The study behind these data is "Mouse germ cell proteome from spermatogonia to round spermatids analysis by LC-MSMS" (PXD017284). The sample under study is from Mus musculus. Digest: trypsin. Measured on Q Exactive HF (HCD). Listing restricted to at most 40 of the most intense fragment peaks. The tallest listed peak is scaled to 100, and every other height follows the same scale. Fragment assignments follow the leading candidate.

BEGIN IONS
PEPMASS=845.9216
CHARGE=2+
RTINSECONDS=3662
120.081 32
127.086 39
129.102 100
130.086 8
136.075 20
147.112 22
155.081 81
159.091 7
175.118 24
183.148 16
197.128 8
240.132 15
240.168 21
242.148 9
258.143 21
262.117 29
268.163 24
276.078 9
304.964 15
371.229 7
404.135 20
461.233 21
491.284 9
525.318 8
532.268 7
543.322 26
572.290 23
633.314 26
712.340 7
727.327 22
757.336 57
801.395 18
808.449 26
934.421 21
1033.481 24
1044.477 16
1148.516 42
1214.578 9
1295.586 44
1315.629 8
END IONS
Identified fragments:
y1 147.112
y4 461.233
y5 532.268
y6 633.314
y8 934.421
y9 1033.481
y10 1148.516
y11 1295.586
y12^2 712.340
b2 155.081
b3 268.163
b5 543.322
y1-H2O 129.102
y1-NH3 130.086
y2-H2O 258.143
b5-H2O 525.318
a2 127.086
a3 240.168
imm(F) 120.081
imm(W) 159.091
Proposed peptides:
1. GPIKFN[Deamidated]VWDTAGQEK (0.99)
Chemical formula: C77H115N19O24
Theoretical neutral mass: 1689.8362 Da
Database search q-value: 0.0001
Measured neutral mass: 1689.829 Da